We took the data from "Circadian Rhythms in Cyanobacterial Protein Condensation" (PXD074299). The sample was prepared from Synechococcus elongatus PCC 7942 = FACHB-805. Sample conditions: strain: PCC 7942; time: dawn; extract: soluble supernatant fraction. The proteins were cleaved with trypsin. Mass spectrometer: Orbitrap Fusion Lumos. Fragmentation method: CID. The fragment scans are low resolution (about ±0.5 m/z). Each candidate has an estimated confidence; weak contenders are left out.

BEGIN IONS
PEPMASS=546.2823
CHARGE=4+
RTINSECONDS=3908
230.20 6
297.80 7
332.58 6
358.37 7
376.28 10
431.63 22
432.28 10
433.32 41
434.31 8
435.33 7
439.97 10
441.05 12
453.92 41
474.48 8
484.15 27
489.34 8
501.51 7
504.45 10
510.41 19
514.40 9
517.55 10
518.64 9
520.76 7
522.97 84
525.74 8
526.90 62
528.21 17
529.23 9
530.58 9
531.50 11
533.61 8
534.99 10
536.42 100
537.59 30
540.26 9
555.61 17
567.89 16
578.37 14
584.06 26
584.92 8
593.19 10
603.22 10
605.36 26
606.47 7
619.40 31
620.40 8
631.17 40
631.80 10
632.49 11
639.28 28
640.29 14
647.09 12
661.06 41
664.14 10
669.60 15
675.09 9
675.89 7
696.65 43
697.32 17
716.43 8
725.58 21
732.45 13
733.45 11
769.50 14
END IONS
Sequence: [TMT6plex]-YRDYLGWHEQGDGK[TMT6plex]
Confidence: good
Modifications: a TMT 6/10/11-plex tag on the N-terminus and a TMT 6/10/11-plex tag on K14
Chemical formula: C93[13C]8H146N24[15N]2O28
Monoisotopic mass: 2181.1009 Da
Stretches of unproven order: Y1-H8, G11-D12
Fragment ions: 376.28 [y(1)], 433.32 [y(2)], 434.31 [y(2)+i], 526.90 [b(10)^3], 605.36 [y(4)], 606.47 [y(4)+i], 661.06 [b(8)^2], 725.58 [b(9)^2]